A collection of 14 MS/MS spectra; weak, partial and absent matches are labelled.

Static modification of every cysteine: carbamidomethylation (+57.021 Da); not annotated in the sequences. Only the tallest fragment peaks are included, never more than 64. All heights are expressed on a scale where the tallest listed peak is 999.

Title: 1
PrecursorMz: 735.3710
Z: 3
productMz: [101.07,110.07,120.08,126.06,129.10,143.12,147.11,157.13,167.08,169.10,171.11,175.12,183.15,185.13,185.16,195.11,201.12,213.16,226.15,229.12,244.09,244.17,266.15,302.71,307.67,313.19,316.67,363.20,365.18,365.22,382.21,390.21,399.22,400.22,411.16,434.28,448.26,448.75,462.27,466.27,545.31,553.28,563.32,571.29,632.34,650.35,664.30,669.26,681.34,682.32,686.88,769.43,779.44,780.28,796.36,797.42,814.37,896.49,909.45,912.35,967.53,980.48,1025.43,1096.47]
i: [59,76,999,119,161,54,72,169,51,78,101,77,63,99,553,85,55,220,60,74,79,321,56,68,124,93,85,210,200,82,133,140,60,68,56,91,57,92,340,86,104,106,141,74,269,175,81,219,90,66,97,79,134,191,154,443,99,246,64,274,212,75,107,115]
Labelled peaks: 147.11 is y1+, 244.17 is y2+, 669.26 is y6+, 912.35 is y8+, 1025.43 is y9+, 1096.47 is y10+, 213.16 is b2+, 129.10 is y1-H2O+, 226.15 is y2-H2O+, 313.19 is y3-H3PO4+, 400.22 is y4-H3PO4+, 814.37 is y8-H3PO4+, 185.16 is a2+, 266.15 is internal PPA, 363.20 is internal PPPA, 462.27 is internal PPPAV, 466.27 is internal PPAVT, 563.32 is internal PPPAVT, 101.07 is Imm-Q, 120.08 is Imm-F
Best candidate: LVPPPAVTSFVALDQGNSS(+79.97)PK, probability 85%; alternatively something else, probability 15%
Precursor error: -0.6 ppm | Order not fixed by the main ion series: L1-V2, P3-V11, D14-Q15, G16-S19

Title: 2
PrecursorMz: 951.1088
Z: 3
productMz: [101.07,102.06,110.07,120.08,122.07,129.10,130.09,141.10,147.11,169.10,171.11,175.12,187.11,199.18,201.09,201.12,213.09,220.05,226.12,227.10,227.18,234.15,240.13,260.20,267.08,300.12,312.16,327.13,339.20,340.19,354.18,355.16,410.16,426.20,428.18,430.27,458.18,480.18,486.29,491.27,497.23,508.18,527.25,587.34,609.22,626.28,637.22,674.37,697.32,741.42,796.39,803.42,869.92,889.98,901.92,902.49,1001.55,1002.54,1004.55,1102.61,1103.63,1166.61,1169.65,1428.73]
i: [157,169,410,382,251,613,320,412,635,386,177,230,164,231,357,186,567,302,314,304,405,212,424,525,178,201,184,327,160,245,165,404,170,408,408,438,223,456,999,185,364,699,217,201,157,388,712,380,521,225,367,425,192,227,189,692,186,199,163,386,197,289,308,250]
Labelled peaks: 147.11 is y1+, 260.20 is y2+, 486.29 is y4+, 587.34 is y5+, 674.37 is y6+, 803.42 is y7+, 902.49 is y8+, 1001.55 is y9+, 1428.73 is y13+, 267.08 is b2+, 129.10 is y1-H2O+, 130.09 is y1-NH3+, 169.10 is b2-H3PO4+, 240.13 is b3-H3PO4+, 355.16 is b4-H3PO4+, 426.20 is b5-H3PO4+, 497.23 is b6-H3PO4+, 626.28 is b7-H3PO4+, 697.32 is b8-H3PO4+, 796.39 is b9-H3PO4+, 300.12 is internal PDS, 340.19 is internal PEL, 428.18 is internal PDSQ, 101.07 is Imm-Q, 102.06 is Imm-E
Best candidate: S(+79.97)VADAAEAVETVAEPDSQVVESTPELK, probability 99%
Precursor error: -0.5 ppm | Order not fixed by the main ion series: S1-V2, A3-E14, P15-Q18, P24-E25

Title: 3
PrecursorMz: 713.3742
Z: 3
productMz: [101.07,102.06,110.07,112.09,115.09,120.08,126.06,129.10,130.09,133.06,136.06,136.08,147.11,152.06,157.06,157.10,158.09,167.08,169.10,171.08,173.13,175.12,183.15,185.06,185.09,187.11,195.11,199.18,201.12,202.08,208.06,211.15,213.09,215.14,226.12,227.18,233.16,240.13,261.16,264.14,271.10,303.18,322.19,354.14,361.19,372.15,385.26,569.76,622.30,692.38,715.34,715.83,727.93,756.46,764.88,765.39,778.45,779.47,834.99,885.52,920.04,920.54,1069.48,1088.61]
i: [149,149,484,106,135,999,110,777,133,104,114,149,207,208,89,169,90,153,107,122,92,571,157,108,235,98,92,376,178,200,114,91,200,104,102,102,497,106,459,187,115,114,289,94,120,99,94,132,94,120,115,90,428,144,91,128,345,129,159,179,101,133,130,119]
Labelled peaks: 175.12 is y1+, 322.19 is y2+, 226.12 is y3++, 692.38 is y6+, 1088.61 is y10+, 727.93 is y13++, 778.45 is y14++, 834.99 is y15++, 885.52 is y16++, 202.08 is b2+, 158.09 is y1-NH3+, 920.04 is y17-H3PO4++, 185.06 is b2-NH3+, 271.10 is b3-H3PO4+, 372.15 is b4-H3PO4+, 102.06 is Imm-E, 112.09 is Imm-R-NH3, 120.08 is Imm-F, 920.54 is y17-H3PO4++ M+1
Best candidate: SNS(+79.97)TITPIRPSLVGALEFR, probability 95%
Precursor error: +3.5 ppm | Order not fixed by the main ion series: S1-N2, P7-R9, P10-V13, G14-L16

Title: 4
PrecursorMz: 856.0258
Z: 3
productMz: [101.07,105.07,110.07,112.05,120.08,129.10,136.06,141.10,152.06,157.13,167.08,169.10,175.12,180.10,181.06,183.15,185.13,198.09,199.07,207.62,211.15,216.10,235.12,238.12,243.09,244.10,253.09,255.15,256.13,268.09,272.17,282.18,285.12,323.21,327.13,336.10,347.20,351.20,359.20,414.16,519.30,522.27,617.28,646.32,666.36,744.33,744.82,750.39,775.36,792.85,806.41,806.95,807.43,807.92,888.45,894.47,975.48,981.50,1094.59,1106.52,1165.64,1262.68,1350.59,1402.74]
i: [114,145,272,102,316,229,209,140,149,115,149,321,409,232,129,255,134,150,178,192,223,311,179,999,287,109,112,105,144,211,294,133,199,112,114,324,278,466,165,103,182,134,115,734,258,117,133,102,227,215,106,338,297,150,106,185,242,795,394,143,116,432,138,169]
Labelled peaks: 175.12 is y1+, 347.20 is y3+, 646.32 is y6+, 775.36 is y7+, 888.45 is y8+, 975.48 is y9+, 1106.52 is y10+, 1350.59 is y12+, 744.33 is y13++, 792.85 is y14++, 216.10 is b2+, 198.09 is b2-H2O+, 199.07 is b2-NH3+, 285.12 is b3-H2O+, 414.16 is b4-H2O+, 617.28 is b12-H3PO4++, 336.10 is internal AS(+79.97)P, 101.07 is Imm-Q, 110.07 is Imm-H, 744.82 is y13++ M+1
Best candidate: SQSEQAIAS(+79.97)PHDEMSLEPSDTAR, probability 70%; alternatively SQS(+79.97)EQAIASPHDEMSLEPSDTAR, probability 15%
Positional isomers that this scan does not fully resolve.

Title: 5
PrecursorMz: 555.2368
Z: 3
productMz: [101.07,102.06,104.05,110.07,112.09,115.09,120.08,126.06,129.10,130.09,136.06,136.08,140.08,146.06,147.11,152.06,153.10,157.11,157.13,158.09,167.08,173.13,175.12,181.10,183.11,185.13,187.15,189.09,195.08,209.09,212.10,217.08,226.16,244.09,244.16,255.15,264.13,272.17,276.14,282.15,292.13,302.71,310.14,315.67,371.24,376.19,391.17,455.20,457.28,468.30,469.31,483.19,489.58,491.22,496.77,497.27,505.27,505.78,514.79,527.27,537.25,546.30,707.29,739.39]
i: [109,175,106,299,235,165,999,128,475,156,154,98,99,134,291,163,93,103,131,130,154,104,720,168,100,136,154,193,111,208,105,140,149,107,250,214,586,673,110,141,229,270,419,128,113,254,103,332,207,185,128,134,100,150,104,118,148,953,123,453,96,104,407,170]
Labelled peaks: 175.12 is y1+, 376.19 is y3+, 491.22 is y4+, 707.29 is y6+, 157.11 is y1-H2O+, 158.09 is y1-NH3+, 102.06 is Imm-E, 112.09 is Imm-R-NH3, 120.08 is Imm-F
Best candidate: NS(+79.97)SLASAFVSEDSNR, probability 40%; alternatively NSSLAS(+79.97)AFVSEDSNR, probability 30%; alternatively NSS(+79.97)LASAFVSEDSNR, probability 20%
Positional isomers that this scan does not fully resolve.

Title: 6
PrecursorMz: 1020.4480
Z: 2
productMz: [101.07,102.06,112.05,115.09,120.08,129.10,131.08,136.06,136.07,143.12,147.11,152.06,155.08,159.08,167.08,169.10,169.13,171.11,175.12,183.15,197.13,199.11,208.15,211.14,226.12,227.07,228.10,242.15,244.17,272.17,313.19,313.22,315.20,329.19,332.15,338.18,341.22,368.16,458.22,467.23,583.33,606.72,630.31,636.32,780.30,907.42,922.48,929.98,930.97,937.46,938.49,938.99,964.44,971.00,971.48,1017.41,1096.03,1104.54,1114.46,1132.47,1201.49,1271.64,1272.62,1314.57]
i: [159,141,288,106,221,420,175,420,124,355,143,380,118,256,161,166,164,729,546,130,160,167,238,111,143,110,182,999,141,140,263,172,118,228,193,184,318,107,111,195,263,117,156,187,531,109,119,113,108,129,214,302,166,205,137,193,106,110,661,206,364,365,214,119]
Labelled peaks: 175.12 is y1+, 780.30 is y6+, 606.72 is y10++, 171.11 is b2+, 242.15 is b3+, 341.22 is b4+, 1017.41 is y9-H3PO4+, 1114.46 is y10-H3PO4+, 1201.49 is y11-H3PO4+, 1314.57 is y12-H3PO4+, 143.12 is a2+, 313.22 is a4+
Best candidate: AVAVATDISPPAS(+79.97)PCGMCR, probability 85%; alternatively AVAVATDIS(+79.97)PPASPCGMCR, probability 5%
Positional isomers that this scan does not fully resolve.
Precursor error: +6.8 ppm | Order not fixed by the main ion series: A1-V2, A5-S9, P10-S13, P14-C18

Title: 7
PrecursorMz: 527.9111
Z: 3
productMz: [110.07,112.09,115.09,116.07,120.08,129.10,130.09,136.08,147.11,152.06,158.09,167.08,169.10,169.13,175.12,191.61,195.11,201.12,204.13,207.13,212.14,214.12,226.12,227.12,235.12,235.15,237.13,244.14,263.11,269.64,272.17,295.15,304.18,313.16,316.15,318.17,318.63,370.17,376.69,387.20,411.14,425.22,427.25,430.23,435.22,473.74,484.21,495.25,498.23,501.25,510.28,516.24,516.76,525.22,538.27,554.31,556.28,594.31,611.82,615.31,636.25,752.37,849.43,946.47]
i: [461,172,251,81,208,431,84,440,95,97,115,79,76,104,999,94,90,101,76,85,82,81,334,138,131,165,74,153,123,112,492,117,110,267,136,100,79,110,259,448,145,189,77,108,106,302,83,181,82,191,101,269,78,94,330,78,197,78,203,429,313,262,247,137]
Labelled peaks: 175.12 is y1+, 387.20 is y3+, 516.24 is y4+, 615.31 is y5+, 752.37 is y6+, 376.69 is y6++, 849.43 is y7+, 425.22 is y7++, 946.47 is y8+, 473.74 is y8++, 244.14 is b2+, 411.14 is b3+, 636.25 is b5+, 318.63 is b5++, 484.21 is b8++, 158.09 is y1-NH3+, 370.17 is y3-NH3+, 498.23 is y4-H2O+, 227.12 is b2-NH3+, 313.16 is b3-H3PO4+, 538.27 is b5-H3PO4+, 269.64 is b5-H3PO4++, 318.17 is b6-H3PO4++, 435.22 is b8-H3PO4++, 495.25 is p-H3PO4+++, 195.11 is internal PP, 207.13 is internal PH-CO, 226.12 is internal PQ, 235.12 is internal PH, 237.13 is internal HV, 110.07 is Imm-H, 112.09 is Imm-R-NH3
Best candidate: SRS(+79.97)PQPPHVEPDR, probability 98%
Precursor error: +1.1 ppm | Order not fixed by the main ion series: S1-R2, P4-Q5, P11-D12

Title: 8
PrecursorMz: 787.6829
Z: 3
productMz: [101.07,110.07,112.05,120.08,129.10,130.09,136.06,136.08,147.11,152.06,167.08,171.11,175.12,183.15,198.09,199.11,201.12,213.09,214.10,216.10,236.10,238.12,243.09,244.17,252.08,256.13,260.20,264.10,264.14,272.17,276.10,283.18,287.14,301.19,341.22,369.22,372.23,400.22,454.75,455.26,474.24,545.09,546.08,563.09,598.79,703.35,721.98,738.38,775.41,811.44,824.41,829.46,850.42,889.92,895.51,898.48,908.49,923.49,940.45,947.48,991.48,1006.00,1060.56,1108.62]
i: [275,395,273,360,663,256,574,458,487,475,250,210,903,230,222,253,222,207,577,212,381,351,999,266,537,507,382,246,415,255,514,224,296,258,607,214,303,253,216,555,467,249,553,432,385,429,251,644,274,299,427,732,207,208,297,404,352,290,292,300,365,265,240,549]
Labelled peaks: 175.12 is y1+, 474.24 is y4+, 598.79 is y10++, 824.41 is y14++, 889.92 is y15++, 940.45 is y16++, 216.10 is b2+, 198.09 is b2-H2O+, 101.07 is a1+, 110.07 is Imm-H
Best candidate: QSS(+79.97)VTMSQVHPQRPEDGNQR, probability 75%; alternatively QS(+79.97)SVTMSQVHPQRPEDGNQR, probability 10%; alternatively something else, probability 15%
Positional isomers that this scan does not fully resolve.

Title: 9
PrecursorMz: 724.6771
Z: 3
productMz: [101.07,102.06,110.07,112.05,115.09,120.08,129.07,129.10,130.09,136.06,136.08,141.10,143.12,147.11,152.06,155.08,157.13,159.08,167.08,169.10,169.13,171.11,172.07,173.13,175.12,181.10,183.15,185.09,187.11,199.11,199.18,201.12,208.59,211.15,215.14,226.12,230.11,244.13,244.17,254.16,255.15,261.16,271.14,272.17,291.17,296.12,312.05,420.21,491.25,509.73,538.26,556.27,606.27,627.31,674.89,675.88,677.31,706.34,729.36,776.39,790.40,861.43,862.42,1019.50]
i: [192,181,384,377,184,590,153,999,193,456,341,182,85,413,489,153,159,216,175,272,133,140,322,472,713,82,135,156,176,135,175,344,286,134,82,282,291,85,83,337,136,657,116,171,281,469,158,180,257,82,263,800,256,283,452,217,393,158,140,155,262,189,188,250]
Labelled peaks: 147.11 is y1+, 291.17 is y3+, 420.21 is y4+, 491.25 is y5+, 606.27 is y6+, 677.31 is y7+, 790.40 is y8+, 861.43 is y9+, 1019.50 is y11+, 254.16 is b2+, 706.34 is b6+, 129.10 is y1-H2O+, 130.09 is y1-NH3+, 175.12 is b3-H2O++, 230.11 is internal SAA, 102.06 is Imm-E
Best candidate: RPLS(+79.97)TASSSSVSAALADAEGSK, probability 45%; alternatively RPLST(+79.97)ASSSSVSAALADAEGSK, probability 15%; alternatively RPLSTAS(+79.97)SSSVSAALADAEGSK, probability 10%; alternatively RPLSTASSS(+79.97)SVSAALADAEGSK, probability 10%; alternatively something else, probability 20%
Positional isomers that this scan does not fully resolve.

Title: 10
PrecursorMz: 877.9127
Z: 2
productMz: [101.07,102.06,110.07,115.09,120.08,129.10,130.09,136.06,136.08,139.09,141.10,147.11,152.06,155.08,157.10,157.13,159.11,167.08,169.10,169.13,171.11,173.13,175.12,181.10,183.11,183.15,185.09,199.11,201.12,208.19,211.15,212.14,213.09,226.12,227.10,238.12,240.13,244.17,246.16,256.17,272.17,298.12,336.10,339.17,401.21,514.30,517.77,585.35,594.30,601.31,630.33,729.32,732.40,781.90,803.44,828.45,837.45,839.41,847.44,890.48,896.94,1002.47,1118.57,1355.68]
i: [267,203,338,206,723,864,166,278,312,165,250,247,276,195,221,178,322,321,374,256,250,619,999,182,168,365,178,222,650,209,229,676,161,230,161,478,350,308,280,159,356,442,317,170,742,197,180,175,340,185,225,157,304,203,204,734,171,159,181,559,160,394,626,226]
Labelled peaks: 175.12 is y1+, 401.21 is y3+, 514.30 is y4+, 732.40 is y6+, 803.44 is y7+, 890.48 is y8+, 1118.57 is y10+, 201.12 is b2+, 594.30 is y11-H3PO4++, 1355.68 is y13-H3PO4+, 183.11 is b2-H2O+, 173.13 is a2+, 336.10 is internal PAS(+79.97), 102.06 is Imm-E, 120.08 is Imm-F
Best candidate: TVTPAS(+79.97)PMSAFALPER, probability 90%; alternatively TVT(+79.97)PASPMSAFALPER, probability 5%
Positional isomers that this scan does not fully resolve.
Precursor error: -0.1 ppm | Order not fixed by the main ion series: T1-V2, T3-S6, P7-M8, F11-A12, P14-E15

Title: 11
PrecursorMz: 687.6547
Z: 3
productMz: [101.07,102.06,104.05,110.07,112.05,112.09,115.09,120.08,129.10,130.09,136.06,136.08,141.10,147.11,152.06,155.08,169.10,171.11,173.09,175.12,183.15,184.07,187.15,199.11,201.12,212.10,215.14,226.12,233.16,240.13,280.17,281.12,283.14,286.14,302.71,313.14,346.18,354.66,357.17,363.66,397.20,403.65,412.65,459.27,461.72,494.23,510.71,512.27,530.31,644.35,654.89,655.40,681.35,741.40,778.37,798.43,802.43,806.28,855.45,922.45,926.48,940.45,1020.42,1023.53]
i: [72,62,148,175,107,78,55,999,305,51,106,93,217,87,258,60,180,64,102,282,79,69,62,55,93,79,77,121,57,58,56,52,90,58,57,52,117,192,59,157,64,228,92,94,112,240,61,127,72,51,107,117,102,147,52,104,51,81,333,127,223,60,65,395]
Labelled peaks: 175.12 is y1+, 346.18 is y3+, 459.27 is y4+, 530.31 is y5+, 644.35 is y6+, 741.40 is y7+, 798.43 is y8+, 855.45 is y9+, 926.48 is y10+, 1023.53 is y11+, 512.27 is y11++, 412.65 is b6++, 357.17 is b3-H3PO4+, 494.23 is b4-H3PO4+, 313.14 is b5-H3PO4++, 806.28 is b6-H2O+, 363.66 is b6-H3PO4++, 403.65 is b6-H2O++, 940.45 is b8-H3PO4+, 1020.42 is b8-H2O+, 510.71 is b8-H2O++, 141.10 is internal PA-CO, 155.08 is internal GP, 169.10 is internal PA, 171.11 is internal LG, 187.15 is internal TL-CO, 199.11 is internal TP, 212.10 is internal PN, 215.14 is internal TL, 226.12 is internal PAG, 283.14 is internal PNA, 104.05 is Imm-M, 110.07 is Imm-H, 112.09 is Imm-R-NH3
Best candidate: RMS(+79.97)HMTLTPAGGPNALGNR, probability 98%
Precursor error: -1.1 ppm | Order not fixed by the main ion series: R1-T6, L7-T8, G17-N18

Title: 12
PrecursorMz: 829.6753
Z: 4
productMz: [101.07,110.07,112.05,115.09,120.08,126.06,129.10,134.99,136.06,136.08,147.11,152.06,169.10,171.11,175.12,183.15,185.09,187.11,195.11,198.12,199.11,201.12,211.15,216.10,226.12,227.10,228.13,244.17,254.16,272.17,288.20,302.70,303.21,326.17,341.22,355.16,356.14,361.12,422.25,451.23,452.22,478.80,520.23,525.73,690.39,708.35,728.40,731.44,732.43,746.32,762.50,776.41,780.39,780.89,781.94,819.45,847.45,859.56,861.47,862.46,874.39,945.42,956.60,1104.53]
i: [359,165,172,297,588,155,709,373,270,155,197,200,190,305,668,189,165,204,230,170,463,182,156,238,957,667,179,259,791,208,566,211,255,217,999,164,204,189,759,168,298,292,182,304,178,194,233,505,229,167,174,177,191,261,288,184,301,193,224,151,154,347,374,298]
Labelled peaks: 147.11 is y1+, 244.17 is y2+, 341.22 is y3+, 171.11 is y3++, 762.50 is y7+, 859.56 is y8+, 956.60 is y9+, 478.80 is y9++, 861.47 is y16++, 254.16 is b2+, 520.23 is b4+, 746.32 is b6+, 874.39 is b7+, 945.42 is b8+, 129.10 is y1-H2O+, 422.25 is b4-H3PO4+, 776.41 is b7-H3PO4+, 847.45 is b8-H3PO4+, 326.17 is internal VPE, 355.16 is internal PEQ, 451.23 is internal PQPQ, 452.22 is internal PEPQ, 101.07 is Imm-Q
Best candidate: RPS(+79.97)VPEQAPTPEPQPQPEVQSPPPPKVPPK, probability 90%
Precursor error: +0.6 ppm | Order not fixed by the main ion series: R1-P2, S3-V4, P5-E6, P9-Q14, P15-S21, P24-V27

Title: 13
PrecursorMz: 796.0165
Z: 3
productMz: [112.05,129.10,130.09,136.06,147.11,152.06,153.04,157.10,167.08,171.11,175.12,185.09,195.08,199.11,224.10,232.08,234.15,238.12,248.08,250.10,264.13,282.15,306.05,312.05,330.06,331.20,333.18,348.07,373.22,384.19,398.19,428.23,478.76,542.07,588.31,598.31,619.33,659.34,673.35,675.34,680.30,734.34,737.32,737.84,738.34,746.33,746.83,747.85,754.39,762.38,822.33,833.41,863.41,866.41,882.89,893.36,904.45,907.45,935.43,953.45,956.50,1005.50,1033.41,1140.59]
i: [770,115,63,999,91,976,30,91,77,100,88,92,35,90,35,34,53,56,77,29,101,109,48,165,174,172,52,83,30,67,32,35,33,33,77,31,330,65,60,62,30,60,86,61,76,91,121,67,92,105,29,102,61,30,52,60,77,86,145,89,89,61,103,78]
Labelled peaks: 147.11 is y1+, 234.15 is y2+, 331.20 is y3+, 588.31 is y5+, 659.34 is y6+, 956.50 is y9+, 478.76 is y9++, 1140.59 is y11+, 619.33 is y12++, 738.34 is y14++, 428.23 is b4+, 129.10 is y1-H2O+, 130.09 is y1-NH3+, 157.10 is y3-H2O++, 893.36 is b9-H2O+
Best candidate: ARAES(+79.97)SASAAS(+79.97)PPSPTVAQEPSK, probability 30%; alternatively ARAESS(+79.97)ASAAS(+79.97)PPSPTVAQEPSK, probability 30%; alternatively ARAESSAS(+79.97)AAS(+79.97)PPSPTVAQEPSK, probability 10%; alternatively ARAES(+79.97)SAS(+79.97)AASPPSPTVAQEPSK, probability 5%; alternatively something else, probability 25%
Positional isomers that this scan does not fully resolve.

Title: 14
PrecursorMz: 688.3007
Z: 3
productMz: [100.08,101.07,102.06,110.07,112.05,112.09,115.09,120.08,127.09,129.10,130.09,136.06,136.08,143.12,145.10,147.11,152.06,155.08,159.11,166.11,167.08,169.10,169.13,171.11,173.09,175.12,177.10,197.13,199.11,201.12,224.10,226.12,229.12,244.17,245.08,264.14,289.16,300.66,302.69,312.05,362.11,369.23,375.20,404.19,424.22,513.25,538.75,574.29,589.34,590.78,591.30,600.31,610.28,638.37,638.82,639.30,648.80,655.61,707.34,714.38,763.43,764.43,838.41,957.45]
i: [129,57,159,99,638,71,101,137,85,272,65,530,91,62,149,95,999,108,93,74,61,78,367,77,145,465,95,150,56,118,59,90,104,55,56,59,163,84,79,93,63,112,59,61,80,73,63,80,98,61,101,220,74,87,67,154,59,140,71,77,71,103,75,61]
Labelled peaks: 147.11 is y1+, 424.22 is y4+, 838.41 is y8+, 714.38 is b7+, 129.10 is y1-H2O+, 130.09 is y1-NH3+, 120.08 is b2-H2O++, 101.07 is Imm-Q, 102.06 is Imm-E, 136.08 is Imm-Y
Best candidate: KQAVDTAAS(+79.97)SDAGDEIGGYK, probability 35%; alternatively KQAVDTAASS(+79.97)DAGDEIGGYK, probability 25%; alternatively something else, probability 40%
Positional isomers that this scan does not fully resolve.

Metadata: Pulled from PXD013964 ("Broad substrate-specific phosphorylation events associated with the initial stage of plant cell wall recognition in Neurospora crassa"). Sample source (organism): Neurospora crassa. Proteins were cut into peptides with trypsin. Spectra from Q Exactive.